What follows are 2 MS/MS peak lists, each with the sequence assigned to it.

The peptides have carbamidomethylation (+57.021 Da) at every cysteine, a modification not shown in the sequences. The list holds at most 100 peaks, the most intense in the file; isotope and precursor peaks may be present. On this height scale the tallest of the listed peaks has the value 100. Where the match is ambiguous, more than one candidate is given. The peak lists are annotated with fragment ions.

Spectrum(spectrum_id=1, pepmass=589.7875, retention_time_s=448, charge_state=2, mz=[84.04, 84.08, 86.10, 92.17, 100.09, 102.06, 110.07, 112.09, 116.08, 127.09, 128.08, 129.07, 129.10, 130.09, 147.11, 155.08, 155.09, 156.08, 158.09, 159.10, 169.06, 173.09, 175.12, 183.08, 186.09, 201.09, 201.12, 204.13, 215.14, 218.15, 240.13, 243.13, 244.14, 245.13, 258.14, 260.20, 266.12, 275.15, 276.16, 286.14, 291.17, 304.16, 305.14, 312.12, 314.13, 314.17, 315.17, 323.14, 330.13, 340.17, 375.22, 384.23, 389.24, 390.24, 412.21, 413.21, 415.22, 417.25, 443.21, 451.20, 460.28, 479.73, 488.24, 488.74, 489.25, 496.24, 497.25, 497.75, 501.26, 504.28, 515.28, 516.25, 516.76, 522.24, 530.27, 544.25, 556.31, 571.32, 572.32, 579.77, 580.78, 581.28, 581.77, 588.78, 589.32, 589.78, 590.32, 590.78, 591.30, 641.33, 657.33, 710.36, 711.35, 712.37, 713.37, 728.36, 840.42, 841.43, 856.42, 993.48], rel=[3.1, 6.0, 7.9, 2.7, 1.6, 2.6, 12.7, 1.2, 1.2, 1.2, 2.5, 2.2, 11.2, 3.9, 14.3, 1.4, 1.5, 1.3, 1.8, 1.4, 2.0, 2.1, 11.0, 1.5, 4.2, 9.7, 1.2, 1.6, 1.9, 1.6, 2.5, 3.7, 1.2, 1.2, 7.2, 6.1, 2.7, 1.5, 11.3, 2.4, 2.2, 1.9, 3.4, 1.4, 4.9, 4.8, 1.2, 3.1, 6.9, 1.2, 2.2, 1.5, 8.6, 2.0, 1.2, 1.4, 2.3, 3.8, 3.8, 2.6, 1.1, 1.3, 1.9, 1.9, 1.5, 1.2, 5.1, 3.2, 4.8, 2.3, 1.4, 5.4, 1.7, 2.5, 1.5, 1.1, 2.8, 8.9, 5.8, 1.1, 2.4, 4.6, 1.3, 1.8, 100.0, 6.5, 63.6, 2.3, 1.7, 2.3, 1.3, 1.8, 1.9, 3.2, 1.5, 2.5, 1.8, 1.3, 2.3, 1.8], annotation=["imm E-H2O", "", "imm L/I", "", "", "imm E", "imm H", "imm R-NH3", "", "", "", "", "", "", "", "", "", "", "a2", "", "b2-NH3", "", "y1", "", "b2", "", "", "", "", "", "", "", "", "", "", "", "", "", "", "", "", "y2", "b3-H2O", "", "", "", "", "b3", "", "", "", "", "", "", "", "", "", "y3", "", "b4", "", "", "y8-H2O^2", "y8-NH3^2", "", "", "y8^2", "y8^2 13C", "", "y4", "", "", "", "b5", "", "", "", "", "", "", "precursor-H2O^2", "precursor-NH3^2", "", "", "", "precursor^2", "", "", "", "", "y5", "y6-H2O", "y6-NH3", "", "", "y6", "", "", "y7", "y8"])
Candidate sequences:
1. GQHQAH[Oxidation]SLER [very likely]
Monoisotopic mass: 1177.5588 Da
Mass error: +1.4 ppm
Share of listed intensity explained: 21%

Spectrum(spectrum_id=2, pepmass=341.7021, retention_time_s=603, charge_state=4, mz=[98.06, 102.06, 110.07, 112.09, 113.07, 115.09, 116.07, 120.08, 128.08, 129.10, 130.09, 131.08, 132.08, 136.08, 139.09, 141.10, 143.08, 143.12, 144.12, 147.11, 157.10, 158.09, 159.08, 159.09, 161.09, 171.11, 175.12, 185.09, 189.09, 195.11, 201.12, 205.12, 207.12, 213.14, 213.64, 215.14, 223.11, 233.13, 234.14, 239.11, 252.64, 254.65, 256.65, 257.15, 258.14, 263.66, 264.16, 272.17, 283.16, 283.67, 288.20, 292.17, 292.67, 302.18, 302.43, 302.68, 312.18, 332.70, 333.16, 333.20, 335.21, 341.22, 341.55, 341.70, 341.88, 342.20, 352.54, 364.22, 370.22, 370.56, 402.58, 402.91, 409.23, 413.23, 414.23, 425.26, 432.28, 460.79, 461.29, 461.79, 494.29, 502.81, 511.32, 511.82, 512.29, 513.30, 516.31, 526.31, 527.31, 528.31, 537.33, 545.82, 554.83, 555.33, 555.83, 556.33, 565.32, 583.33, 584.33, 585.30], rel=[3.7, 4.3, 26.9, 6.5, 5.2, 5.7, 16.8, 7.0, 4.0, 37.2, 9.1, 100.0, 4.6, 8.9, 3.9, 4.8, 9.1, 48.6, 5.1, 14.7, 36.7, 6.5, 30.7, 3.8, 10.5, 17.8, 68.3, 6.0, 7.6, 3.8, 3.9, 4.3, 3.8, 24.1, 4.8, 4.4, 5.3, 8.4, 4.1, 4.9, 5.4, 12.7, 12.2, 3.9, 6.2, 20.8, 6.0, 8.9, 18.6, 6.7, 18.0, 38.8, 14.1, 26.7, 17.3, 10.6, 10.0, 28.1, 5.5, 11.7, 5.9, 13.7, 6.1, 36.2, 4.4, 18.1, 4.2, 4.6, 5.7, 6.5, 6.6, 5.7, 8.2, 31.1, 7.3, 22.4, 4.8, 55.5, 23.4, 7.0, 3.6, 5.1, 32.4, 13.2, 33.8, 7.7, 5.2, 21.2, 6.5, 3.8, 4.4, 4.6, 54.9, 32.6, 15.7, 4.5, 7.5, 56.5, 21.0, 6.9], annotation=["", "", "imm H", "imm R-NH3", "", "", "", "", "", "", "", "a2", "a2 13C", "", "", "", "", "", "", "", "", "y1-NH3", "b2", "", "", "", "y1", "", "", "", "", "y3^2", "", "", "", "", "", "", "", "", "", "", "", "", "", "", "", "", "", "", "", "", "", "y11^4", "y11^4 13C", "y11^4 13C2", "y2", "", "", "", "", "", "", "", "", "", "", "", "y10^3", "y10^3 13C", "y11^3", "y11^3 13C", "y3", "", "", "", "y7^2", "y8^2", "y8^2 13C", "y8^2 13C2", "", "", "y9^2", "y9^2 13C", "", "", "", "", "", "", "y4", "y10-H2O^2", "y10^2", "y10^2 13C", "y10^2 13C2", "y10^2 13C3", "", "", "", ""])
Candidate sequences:
1. SAPSTGGVK[Trimethyl]KPHR [very likely]
Monoisotopic mass: 1362.7732 Da
Mass error: +4.5 ppm
Share of listed intensity explained: 40%

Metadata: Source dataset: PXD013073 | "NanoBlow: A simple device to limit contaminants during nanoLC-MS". The sample originates from Mus musculus. The study tests a simple gas-curtain device (NanoBlow) that keeps contaminant ions out of the mass spectrometer inlet during nanoLC-MS. A mouse brain tryptic digest was injected repeatedly at two peptide loads to follow contaminant build-up and peptide identifications over many injections. Whole mouse brain lysed in SDC, reduced/alkylated, trypsin digested, HLB-SPE cleanup; Easy-nLC 1000 with 7 cm C18-AQ column, 12 or 120 min gradients, Q Exactive positive mode, top-15 DDA HCD. Protease used: trypsin. Which instrument and fragmentation? Q Exactive and HCD.